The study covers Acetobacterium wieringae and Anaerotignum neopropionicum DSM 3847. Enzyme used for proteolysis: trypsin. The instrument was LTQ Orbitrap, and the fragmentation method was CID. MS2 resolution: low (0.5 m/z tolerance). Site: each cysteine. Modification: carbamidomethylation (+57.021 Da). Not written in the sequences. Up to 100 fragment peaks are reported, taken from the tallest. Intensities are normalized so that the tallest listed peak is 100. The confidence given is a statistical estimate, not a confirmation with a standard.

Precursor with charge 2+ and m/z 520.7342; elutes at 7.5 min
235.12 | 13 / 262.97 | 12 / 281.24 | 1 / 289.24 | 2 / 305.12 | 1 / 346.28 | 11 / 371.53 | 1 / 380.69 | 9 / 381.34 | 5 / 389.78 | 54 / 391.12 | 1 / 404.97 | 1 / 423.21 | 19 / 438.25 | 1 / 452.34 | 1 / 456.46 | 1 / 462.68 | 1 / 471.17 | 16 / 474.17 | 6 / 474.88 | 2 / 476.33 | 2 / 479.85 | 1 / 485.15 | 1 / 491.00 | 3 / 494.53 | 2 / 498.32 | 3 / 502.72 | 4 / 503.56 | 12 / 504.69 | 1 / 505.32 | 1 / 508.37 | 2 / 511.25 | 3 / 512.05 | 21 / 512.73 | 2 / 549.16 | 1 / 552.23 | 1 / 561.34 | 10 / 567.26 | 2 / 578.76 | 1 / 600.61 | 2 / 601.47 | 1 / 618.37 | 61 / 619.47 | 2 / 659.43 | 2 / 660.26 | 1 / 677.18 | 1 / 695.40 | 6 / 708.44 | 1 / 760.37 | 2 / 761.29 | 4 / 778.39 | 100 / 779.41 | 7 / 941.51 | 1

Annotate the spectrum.
778.39 y7; 618.37 y6; 389.78 y7^2; 512.05 parent-18^2; 423.21 b3; 471.17 y8^2; 235.12 a2; 346.28 y3; 561.34 y5; 380.69 y7-18^2; 779.41 y7 M+1; 695.40 b6; 474.17 y4; 761.29 y7-17; 619.47 y6 M+1; 567.26 b5; 760.37 y7-18

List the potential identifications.
  VYCGSQGNR - 0.99